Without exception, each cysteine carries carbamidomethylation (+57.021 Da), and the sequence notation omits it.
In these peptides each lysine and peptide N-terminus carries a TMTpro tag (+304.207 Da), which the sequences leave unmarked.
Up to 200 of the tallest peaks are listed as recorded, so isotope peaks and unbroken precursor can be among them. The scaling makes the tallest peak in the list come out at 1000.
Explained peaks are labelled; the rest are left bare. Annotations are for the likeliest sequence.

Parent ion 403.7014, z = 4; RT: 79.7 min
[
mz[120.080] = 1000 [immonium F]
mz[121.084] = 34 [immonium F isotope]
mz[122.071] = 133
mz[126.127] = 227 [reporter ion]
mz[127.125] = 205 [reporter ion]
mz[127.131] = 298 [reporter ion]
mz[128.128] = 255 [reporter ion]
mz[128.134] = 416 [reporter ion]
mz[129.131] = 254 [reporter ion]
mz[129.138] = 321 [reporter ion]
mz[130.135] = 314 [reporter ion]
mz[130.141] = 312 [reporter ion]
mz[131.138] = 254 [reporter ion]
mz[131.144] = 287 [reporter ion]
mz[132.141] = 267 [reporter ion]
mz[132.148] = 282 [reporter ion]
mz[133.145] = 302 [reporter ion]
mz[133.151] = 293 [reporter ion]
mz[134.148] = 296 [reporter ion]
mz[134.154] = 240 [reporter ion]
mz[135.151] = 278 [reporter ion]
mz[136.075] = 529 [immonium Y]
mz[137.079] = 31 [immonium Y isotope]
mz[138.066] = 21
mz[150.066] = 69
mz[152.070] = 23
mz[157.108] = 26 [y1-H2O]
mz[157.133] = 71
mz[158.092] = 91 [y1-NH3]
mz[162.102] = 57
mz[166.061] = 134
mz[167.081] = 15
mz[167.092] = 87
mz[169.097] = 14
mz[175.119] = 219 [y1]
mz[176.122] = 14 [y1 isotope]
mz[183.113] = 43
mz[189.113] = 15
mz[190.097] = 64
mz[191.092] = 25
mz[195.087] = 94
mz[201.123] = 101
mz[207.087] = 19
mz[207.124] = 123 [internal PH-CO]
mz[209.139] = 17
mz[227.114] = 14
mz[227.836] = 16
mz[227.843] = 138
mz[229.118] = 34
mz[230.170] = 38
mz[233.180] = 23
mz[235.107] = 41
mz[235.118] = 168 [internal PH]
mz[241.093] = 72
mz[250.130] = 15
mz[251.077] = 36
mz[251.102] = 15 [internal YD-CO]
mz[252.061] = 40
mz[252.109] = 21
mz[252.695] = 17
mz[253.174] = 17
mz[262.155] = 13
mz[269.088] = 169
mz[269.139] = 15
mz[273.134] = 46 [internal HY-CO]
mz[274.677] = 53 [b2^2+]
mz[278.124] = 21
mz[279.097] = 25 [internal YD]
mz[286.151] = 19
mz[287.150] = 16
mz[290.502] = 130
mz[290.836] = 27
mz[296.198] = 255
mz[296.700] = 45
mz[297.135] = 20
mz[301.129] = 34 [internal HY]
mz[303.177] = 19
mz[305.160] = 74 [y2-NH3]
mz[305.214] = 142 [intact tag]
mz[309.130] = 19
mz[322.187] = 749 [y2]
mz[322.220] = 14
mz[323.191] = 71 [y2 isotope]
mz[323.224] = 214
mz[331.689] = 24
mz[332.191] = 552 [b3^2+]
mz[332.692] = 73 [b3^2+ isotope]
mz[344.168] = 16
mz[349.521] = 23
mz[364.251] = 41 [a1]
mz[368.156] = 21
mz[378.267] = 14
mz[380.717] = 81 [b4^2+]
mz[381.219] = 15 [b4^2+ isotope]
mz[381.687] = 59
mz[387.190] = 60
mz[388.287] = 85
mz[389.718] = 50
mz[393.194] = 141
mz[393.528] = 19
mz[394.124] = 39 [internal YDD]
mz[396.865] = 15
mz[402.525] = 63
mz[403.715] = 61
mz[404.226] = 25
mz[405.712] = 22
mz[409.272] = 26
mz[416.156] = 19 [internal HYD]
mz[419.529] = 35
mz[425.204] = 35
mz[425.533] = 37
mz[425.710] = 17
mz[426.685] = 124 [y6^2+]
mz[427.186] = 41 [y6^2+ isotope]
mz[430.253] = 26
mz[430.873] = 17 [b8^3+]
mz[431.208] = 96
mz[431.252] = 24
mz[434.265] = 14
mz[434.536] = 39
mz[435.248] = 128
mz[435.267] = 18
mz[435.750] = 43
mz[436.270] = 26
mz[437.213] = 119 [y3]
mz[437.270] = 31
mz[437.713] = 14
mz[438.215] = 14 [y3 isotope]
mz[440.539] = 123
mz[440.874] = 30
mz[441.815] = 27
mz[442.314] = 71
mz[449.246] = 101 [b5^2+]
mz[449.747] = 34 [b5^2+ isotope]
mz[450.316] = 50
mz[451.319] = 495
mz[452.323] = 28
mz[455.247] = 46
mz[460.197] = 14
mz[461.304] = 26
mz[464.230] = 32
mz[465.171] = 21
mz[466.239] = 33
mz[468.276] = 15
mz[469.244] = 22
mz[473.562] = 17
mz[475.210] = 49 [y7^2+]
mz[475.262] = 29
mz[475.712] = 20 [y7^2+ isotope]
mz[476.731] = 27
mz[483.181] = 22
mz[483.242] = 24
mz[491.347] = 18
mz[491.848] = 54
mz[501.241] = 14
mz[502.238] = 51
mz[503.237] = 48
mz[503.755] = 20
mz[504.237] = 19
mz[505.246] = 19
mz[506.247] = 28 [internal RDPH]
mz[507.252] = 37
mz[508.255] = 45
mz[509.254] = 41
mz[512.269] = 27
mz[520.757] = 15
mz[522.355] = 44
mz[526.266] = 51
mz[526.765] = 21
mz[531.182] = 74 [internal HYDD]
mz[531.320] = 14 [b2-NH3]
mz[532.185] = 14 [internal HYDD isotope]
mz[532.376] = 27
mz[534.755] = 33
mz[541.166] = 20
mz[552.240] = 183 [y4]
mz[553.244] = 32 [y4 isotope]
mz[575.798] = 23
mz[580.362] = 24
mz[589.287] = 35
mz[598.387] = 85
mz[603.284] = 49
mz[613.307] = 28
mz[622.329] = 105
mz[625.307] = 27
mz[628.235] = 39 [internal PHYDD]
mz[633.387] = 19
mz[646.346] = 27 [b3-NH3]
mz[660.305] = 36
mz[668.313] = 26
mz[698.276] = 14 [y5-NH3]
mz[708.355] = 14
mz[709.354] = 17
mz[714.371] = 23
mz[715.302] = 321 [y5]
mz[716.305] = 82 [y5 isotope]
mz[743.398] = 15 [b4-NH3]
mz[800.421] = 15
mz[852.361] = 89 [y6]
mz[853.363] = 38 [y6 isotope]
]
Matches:
* SRDPHYDDFR | high
Elemental formula: C64[13C]7H103N19[15N]2O22; Precursor error: +0.2 ppm; Intensity explained: 64%; Protein match: Lipolysis-stimulated lipoprotein receptor (LSR, Q86X29); Measured neutral mass: 1610.776 Da

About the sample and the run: Sample species: Homo sapiens. Sample details: method: TMTpro 18-plex, Orbitrap HCD MS2. Peptides were generated by digestion with trypsin. Ion dissociation was performed by HCD.